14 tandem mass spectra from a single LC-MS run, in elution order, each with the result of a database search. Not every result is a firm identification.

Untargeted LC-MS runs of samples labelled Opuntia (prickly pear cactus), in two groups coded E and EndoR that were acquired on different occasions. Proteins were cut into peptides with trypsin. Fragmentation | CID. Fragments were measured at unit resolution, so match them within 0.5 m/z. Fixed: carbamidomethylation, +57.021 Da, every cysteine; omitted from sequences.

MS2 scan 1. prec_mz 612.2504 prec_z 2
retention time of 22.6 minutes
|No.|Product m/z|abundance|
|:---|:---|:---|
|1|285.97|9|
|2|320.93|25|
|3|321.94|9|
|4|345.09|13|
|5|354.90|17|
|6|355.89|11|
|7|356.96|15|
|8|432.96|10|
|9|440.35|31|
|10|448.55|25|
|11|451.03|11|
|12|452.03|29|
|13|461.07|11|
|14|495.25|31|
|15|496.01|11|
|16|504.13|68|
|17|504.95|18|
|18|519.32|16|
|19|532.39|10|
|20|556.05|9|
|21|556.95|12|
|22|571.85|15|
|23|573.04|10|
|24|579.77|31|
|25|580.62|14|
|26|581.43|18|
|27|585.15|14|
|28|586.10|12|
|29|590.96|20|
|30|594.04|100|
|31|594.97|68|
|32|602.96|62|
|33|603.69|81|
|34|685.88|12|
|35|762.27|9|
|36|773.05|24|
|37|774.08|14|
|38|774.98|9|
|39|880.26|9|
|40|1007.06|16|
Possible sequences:
1) DTSM[Oxidation]SAYMSSK (prob. 0.99)
Molecular formula: C48H78N12O21S2; Precursor error: +1.4 ppm; Backbone bonds with an ion: 5 of 10; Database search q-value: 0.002
Peak assignments:
320.93,y3
452.03,y4
685.88,y6
773.05,y7
1007.06,y9
504.13,y9++
451.03,b4
285.97,b3-H2O
432.96,b4-H2O
590.96,b6-H2O
602.96,p-H2O++
774.08,y7 iso1

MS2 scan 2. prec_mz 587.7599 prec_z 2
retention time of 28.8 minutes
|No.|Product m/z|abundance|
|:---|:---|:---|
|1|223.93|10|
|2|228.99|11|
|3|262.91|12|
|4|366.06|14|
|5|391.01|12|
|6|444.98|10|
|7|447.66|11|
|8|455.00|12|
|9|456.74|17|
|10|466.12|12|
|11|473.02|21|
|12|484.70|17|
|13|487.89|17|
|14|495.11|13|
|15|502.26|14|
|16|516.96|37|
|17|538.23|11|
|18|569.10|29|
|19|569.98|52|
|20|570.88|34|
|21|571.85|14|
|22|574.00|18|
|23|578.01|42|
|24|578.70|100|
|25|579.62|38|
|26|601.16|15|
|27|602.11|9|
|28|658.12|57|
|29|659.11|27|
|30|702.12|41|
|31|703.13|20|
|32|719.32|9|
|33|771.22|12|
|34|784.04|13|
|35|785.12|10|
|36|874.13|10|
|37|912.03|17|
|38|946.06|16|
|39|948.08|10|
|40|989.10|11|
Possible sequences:
1) LDDEPDDIDK (prob. 0.90)
Molecular formula: C48H75N11O23; Precursor error: +1.3 ppm; Backbone bonds with an ion: 3 of 9; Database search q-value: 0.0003
Peak assignments:
702.12,y6
946.06,y8
228.99,b2
473.02,b4
569.98,b5
455.00,b4-H2O
444.98,a4
578.70,p-H2O++
703.13,y6 iso1

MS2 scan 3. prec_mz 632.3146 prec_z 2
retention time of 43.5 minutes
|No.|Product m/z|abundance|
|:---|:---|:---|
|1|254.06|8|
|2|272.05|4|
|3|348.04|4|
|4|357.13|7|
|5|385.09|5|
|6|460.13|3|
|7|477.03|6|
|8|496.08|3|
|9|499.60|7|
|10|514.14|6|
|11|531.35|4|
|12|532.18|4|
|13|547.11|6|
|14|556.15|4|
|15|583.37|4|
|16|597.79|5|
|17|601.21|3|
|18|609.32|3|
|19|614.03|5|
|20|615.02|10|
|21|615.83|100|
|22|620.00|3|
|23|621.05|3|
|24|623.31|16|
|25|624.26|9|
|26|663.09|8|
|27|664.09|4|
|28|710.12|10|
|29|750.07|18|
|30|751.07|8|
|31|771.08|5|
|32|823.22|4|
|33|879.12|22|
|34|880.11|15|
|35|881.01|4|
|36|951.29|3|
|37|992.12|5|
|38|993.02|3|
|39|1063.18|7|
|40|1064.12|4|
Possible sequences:
1) LSAIESWENSK (prob. 0.99)
Molecular formula: C55H86N14O20; Precursor error: +0.3 ppm; Backbone bonds with an ion: 7 of 10; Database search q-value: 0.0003
Peak assignments:
348.04,y3
477.03,y4
663.09,y5
750.07,y6
879.12,y7
992.12,y8
1063.18,y9
532.18,y9++
272.05,b3
385.09,b4
514.14,b5
601.21,b6
460.13,y4-NH3
254.06,b3-H2O
496.08,b5-H2O
357.13,a4
623.31,p-H2O++
664.09,y5 iso1
751.07,y6 iso1
880.11,y7 iso1
993.02,y8 iso1
1064.12,y9 iso1

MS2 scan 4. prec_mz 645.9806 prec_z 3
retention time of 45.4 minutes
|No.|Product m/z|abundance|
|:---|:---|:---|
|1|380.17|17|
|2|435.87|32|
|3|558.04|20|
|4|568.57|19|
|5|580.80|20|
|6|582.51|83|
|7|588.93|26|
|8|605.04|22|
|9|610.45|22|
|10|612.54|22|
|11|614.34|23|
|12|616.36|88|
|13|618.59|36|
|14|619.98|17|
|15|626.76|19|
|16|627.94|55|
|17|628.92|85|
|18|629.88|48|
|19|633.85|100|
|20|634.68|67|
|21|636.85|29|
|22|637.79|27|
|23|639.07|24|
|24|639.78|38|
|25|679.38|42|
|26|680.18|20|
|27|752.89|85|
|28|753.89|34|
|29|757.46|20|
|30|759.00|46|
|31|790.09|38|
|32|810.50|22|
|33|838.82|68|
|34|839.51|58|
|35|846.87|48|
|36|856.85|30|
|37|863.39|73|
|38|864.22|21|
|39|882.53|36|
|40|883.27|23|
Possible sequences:
1) DGSGDFTTVGEAVAAAPDKK (prob. 0.90)
Molecular formula: C82H130N22O32; Precursor error: -1.1 ppm; Backbone bonds with an ion: 7 of 19; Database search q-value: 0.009
Peak assignments:
628.92,y13++
679.38,y14++
752.89,y15++
810.50,y16++
838.82,y17++
882.53,y18++
588.93,y18+++
618.59,b13++
619.98,y13-H2O++

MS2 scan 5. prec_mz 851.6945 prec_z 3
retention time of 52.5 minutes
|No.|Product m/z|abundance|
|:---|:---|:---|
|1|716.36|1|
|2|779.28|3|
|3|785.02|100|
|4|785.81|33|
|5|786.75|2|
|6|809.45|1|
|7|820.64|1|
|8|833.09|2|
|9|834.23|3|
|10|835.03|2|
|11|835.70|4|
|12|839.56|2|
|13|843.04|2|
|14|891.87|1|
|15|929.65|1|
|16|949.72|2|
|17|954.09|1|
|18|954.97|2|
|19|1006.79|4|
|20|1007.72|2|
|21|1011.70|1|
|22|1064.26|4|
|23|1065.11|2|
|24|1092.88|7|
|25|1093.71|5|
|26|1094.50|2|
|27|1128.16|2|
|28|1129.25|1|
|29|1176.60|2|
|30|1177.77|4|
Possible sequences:
1) EAPAGDDDDDLDLFGDETEEEKK (prob. 0.90)
Molecular formula: C105H157N25O49; Precursor error: +2.1 ppm; Backbone bonds with an ion: 3 of 22; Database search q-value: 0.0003
Peak assignments:
1006.79,y17++
1092.88,y19++
785.02,y21+++

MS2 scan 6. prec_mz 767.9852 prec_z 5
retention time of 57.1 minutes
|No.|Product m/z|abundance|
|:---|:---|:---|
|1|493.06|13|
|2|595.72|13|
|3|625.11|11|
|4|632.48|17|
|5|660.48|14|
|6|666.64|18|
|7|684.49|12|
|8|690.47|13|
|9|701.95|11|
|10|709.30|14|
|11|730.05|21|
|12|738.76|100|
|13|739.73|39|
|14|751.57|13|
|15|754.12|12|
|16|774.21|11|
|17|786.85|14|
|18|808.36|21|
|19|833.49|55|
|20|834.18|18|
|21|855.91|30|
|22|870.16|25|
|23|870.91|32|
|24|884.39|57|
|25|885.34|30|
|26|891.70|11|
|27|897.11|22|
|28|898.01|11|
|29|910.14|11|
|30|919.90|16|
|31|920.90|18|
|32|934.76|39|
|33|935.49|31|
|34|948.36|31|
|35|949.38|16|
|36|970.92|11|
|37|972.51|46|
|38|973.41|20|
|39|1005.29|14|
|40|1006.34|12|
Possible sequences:
1) EAASFTSQVIIM[Oxidation]NHPGQIGAGYAPVLDCHTSHIAVK (prob. 0.90)
Molecular formula: C168H263N47O52S2; Precursor error: +1.9 ppm; Backbone bonds with an ion: 6 of 35; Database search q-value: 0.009
Peak assignments:
690.47,y12++
855.91,y15++
948.36,y18++
1005.29,y19++
934.76,y26+++
972.51,y27+++
970.92,b18++

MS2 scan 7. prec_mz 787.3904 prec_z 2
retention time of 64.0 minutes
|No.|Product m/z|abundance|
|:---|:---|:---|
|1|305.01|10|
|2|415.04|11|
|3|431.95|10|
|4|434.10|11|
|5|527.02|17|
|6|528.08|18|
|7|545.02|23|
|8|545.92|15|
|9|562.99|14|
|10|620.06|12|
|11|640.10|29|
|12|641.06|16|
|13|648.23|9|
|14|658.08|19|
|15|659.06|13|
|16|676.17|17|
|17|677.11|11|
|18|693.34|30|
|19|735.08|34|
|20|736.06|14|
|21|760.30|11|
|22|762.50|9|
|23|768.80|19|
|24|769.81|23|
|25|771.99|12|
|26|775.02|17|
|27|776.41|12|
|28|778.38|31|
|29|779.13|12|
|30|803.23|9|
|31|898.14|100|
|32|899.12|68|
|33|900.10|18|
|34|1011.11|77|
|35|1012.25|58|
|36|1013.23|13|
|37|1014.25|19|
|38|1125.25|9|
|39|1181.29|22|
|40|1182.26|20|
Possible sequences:
1) STGFGLIYDSVESAK (prob. 0.99)
Molecular formula: C70H108N16O25; Precursor error: -0.6 ppm; Backbone bonds with an ion: 8 of 14; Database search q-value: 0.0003
Peak assignments:
305.01,y3
434.10,y4
620.06,y6
735.08,y7
898.14,y8
1011.11,y9
1181.29,y11
693.34,y13++
562.99,b6
676.17,b7
431.95,b5-H2O
545.02,b6-H2O
658.08,b7-H2O
778.38,p-H2O++
736.06,y7 iso1
899.12,y8 iso1
1012.25,y9 iso1
1182.26,y11 iso1

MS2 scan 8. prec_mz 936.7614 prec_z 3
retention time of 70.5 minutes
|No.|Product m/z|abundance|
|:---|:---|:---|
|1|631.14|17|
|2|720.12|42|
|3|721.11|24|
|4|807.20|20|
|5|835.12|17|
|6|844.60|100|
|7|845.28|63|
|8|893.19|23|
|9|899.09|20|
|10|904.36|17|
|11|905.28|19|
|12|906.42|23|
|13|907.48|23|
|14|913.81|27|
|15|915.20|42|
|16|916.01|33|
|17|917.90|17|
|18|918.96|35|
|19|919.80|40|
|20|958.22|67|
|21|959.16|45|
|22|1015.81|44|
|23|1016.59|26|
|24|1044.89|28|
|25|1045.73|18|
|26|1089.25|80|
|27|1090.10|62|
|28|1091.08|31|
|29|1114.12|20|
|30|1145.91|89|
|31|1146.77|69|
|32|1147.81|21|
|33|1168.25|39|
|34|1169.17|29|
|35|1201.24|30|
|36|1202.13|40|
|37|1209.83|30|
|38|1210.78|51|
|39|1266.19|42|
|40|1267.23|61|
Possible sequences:
1) LYIQIM[Oxidation]DPADEDKYDFDPLDM[Oxidation]TK (prob. 0.90)
Molecular formula: C124H186N26O44S2; Precursor error: +2.4 ppm; Backbone bonds with an ion: 8 of 22; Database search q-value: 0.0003
Peak assignments:
720.12,y6
958.22,y16++
1015.81,y17++
1089.25,y18++
1145.91,y19++
1209.83,y20++
807.20,y20+++
899.09,y22+++
913.81,b15++
1044.89,b17++
1201.24,y20-H2O++
631.14,b5 or y10++
721.11,y6 iso1

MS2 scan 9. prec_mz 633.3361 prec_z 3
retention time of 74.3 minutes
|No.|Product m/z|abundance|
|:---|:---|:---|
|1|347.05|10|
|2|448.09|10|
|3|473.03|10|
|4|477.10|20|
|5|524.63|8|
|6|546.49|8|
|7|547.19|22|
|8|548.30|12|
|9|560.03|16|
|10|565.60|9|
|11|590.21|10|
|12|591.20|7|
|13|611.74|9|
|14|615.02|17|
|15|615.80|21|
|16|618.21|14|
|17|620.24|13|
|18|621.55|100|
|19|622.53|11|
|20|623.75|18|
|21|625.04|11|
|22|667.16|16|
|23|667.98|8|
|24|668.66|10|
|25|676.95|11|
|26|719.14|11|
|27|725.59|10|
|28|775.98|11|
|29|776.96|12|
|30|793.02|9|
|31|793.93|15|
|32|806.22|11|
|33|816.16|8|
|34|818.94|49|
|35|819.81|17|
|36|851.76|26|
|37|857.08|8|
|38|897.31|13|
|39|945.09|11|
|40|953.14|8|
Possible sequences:
1) ALQYSPDAVFSTAVTSLK (prob. 0.99)
Molecular formula: C86H136N20O28; Precursor error: +1.7 ppm; Backbone bonds with an ion: 9 of 17; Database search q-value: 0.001
Peak assignments:
347.05,y3
448.09,y4
547.19,y5
618.21,y6
719.14,y7
806.22,y8
477.10,y9++
668.66,y13++
857.08,y16++
473.03,b9++
546.49,b10++
590.21,b11++
725.59,b14++
667.16,b13-H2O++

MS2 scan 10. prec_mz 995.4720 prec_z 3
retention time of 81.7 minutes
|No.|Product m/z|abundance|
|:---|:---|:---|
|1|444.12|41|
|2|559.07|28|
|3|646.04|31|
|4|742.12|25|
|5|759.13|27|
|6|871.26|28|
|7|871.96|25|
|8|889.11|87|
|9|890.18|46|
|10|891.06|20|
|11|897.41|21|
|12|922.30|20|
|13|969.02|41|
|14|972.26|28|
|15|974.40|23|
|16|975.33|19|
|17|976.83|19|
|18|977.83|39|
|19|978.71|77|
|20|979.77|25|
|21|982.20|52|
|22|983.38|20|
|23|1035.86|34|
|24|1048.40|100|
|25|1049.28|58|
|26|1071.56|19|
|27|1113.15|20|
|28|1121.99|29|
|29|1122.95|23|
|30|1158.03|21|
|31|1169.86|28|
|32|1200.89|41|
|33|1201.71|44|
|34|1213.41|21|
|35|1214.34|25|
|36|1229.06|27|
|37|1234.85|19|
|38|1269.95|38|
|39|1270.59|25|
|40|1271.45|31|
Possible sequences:
1) TASGEPGAAFPGNPFDFSAM[Oxidation]SGLLSDPSIK (prob. 0.90)
Molecular formula: C132H198N32O45S; Precursor error: +1.1 ppm; Backbone bonds with an ion: 7 of 29; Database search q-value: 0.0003
Peak assignments:
444.12,y4
559.07,y5
646.04,y6
759.13,y7
1048.40,y20++
1121.99,y21++
1269.95,y25++
742.12,b9
889.11,b10
1169.86,b24++
1213.41,b25++
1271.45,b26++
890.18,b10 iso1

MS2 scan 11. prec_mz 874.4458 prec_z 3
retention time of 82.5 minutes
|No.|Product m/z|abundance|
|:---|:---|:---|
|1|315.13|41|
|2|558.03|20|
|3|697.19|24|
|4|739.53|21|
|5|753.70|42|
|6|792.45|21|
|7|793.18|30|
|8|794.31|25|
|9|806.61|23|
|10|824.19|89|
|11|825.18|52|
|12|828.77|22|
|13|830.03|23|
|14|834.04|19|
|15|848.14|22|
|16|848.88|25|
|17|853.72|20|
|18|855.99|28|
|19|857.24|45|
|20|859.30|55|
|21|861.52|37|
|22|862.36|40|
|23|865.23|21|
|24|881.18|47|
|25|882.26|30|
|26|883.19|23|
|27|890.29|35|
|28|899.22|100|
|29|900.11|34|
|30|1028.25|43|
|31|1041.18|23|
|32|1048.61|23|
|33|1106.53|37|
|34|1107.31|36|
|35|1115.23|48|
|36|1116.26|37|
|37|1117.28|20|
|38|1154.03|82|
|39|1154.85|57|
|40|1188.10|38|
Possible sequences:
1) DMYSALNAVAGHYISFGPTTPIPAK (prob. 0.90)
Molecular formula: C120H181N29O35S; Precursor error: +6.1 ppm; Backbone bonds with an ion: 11 of 24; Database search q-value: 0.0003
Peak assignments:
315.13,y3
824.19,y8
881.18,y9
1028.25,y10
1115.23,y11
558.03,y11++
793.18,y15++
828.77,y16++
1106.53,y22++
1188.10,y23++
792.45,y23+++
697.19,b13++
753.70,b14++
899.22,b17++
1048.61,b20++
1154.03,b22++
848.14,b8-H2O
890.29,b17-H2O++
825.18,y8 iso1
882.26,y9 iso1
1116.26,y11 iso1

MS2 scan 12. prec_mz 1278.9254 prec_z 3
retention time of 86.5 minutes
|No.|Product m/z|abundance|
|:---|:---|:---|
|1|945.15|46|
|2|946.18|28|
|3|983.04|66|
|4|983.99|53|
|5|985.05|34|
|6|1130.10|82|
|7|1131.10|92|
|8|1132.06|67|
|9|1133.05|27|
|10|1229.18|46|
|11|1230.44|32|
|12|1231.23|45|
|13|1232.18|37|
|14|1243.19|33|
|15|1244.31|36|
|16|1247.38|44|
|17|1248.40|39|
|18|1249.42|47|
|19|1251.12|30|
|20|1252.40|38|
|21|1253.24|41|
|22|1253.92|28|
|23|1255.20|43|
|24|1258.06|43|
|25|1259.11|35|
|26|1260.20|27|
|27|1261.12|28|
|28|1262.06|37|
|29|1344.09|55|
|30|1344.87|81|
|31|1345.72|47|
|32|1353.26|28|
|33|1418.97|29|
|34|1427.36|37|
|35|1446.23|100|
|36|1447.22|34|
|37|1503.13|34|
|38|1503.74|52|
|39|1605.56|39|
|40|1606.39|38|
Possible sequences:
1) VFADTLLANPDAENIYTSNVEGGLTVFCPMDDAM[Oxidation]K (prob. 0.35)
2) VFADTLLANPDAENIYTSNVEGGLTVFCPM[Oxidation]DDAMK (prob. 0.25)
3) none of these (prob. 0.40)
Peak assignments, assuming the first:
983.04,y8
1130.10,y9
1229.18,y10
945.15,b9
1253.24,b24++
1353.26,b26++
946.18,b9 iso1
983.99,y8 iso1

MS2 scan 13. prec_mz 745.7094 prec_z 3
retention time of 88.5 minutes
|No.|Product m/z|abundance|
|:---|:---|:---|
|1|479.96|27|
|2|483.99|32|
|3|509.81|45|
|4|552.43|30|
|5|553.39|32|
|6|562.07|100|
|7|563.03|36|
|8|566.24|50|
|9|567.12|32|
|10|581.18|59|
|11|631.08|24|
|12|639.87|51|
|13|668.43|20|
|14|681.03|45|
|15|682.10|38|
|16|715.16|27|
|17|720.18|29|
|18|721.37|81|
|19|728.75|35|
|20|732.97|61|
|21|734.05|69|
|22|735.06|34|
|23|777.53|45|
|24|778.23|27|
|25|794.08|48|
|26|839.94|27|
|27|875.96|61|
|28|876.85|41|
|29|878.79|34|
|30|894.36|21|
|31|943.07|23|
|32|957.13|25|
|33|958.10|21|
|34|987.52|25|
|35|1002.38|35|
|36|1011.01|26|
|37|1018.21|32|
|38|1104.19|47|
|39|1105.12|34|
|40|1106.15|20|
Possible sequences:
1) TLNTGAFQNAIFYLNSFADK (prob. 0.90)
Molecular formula: C103H151N25O31; Precursor error: +2.5 ppm; Backbone bonds with an ion: 8 of 19; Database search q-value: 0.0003
Peak assignments:
479.96,y4
681.03,y6
794.08,y7
957.13,y8
1104.19,y9
1011.01,y18++
1018.21,b10
509.81,b10++
566.24,b11++
639.87,b12++
721.37,b13++
777.53,b14++
878.79,b16++
987.52,b18++
894.36,y16-H2O++
631.08,b12-H2O++ or b12-NH3++
1105.12,y9 iso1

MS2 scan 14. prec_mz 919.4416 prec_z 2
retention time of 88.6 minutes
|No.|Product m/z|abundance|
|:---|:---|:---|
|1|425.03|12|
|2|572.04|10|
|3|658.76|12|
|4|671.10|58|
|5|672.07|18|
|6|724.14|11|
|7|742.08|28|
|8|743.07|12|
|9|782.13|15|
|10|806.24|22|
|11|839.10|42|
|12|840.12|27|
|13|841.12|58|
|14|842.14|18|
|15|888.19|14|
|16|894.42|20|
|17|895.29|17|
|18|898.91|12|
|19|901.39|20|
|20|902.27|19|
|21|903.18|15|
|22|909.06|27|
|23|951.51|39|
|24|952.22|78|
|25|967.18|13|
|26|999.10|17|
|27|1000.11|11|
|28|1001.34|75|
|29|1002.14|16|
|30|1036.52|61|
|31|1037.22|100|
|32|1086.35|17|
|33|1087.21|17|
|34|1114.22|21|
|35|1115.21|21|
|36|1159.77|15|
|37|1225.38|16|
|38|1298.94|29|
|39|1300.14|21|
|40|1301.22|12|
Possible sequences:
1) LNYFWFQGPDTFFR (prob. 0.90)
Molecular formula: C92H116N20O21; Precursor error: +3.4 ppm; Backbone bonds with an ion: 4 of 13; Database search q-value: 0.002
Peak assignments:
782.13,y6
839.10,y7
967.18,y8
1114.22,y9
724.14,b5
999.10,b7
840.12,y7 iso1
1000.11,b7 iso1